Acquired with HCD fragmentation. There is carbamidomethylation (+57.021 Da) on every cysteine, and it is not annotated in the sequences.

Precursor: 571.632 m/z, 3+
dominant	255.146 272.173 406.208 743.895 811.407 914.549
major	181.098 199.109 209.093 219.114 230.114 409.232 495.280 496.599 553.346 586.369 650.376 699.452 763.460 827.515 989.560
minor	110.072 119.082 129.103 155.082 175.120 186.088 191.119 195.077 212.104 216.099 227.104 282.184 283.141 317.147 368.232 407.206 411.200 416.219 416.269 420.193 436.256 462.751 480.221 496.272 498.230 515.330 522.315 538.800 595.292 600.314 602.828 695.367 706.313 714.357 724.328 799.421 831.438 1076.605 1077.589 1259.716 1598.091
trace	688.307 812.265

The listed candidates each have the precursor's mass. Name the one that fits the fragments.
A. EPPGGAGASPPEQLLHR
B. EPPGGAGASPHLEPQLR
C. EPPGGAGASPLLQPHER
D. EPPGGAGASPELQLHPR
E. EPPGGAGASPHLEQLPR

Candidate D: EPPGGAGASPELQLHPR. b and y ion matches: 10 for A, 11 for B, 10 for C, 14 for D and 11 for E.

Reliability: 99%
Annotation: 110.072: immonium H; 175.120: y1; 186.088: int. GGA; 199.109: a2; 209.093: b2-H2O; 212.104: int. PGG; 216.099: int. GAS; 227.104: b2; 255.146: y2-NH3; 272.173: y2; 283.141: int. PGGA; 409.232: y3; 411.200: int. PGGAGA; 420.193: b5-H2O; 495.280: y8(2+); 522.315: y4; 538.800: y9(2+); 602.828: y11(2+); 650.376: y5; 695.367: y14(2+); 706.313: b9-H2O; 724.328: b9; 743.895: y15(2+); 763.460: y6; 989.560: y8